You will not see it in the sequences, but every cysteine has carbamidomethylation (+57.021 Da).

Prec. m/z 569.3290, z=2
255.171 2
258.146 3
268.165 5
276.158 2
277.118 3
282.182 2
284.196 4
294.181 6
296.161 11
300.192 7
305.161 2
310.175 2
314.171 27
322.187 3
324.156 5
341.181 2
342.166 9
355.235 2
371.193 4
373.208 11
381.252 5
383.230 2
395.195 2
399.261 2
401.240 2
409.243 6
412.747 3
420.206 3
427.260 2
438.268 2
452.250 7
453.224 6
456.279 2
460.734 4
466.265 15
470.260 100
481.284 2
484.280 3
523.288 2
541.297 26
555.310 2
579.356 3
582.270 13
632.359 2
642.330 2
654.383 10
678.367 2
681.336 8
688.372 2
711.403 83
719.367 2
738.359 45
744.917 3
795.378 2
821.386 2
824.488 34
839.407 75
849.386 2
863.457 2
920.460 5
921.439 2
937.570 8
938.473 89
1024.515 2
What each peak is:
- y_2 +EK, 276.158
- y_3 +P, 373.208
- y_4 +P, 470.260
- y_5 +A, 541.297
- y_6 +L, 654.383
- y_7 +G, 711.403
- y_8 +L, 824.488
- y_8²⁺, 412.747
- y_9 +L, 937.570
- b_3 +EAL, 314.171
- b_5 +LG, 484.280
- y_2-H2O, 258.146
- y_4-H2O, 452.250
- y_5-H2O, 523.288
- b_3-H2O, 296.161
- b_4-H2O, 409.243
- b_5-H2O, 466.265
- b_6-H2O, 579.356
- a_5, 456.279
- internal-LAP, 282.182
- internal-LLG, 284.196
- internal-PPE, 324.156
- internal-ALLG, 355.235
- internal-APPE, 395.195
Possible peptides:
* EALLGLAPPEK: almost certain
Chemical formula: C52H88N12O16
Precursor error: -0.6 ppm
Intensity explained: 52%
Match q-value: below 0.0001
Measured neutral mass: 1136.643 Da
Residues the ladder does not order: E1-A2, E10-K11
Another precursor seems to contribute: TVVTGVEMFR [z=2] - b_3 300.192, y_2 322.187, b_4 401.240, y_4 582.270, y_5 681.336, y_6 738.359, y_7 839.407, y_8 938.473

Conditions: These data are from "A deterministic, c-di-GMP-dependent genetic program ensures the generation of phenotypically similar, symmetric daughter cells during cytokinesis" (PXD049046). Origin (species): Myxococcus xanthus. Cells with biotin 100 µM and cephalexin 35 µg/ml for 4 h; RIPA lysis, streptavidin bead enrichment, on-bead trypsin digest, C18 desalting; nanoLC C18 40 min gradient, Orbitrap Exploris 480, data-dependent acquisition. Sample details: material: cells; treatment: biotin 100 µM and cephalexin 35 µg/ml; time: 4 h; medium: 1% CTT liquid medium; extract: streptavidin enrichment of biotinylated proteins, on-bead tryptic digest. Digestion enzyme: trypsin. How were the spectra acquired? On Orbitrap Exploris 480, using HCD.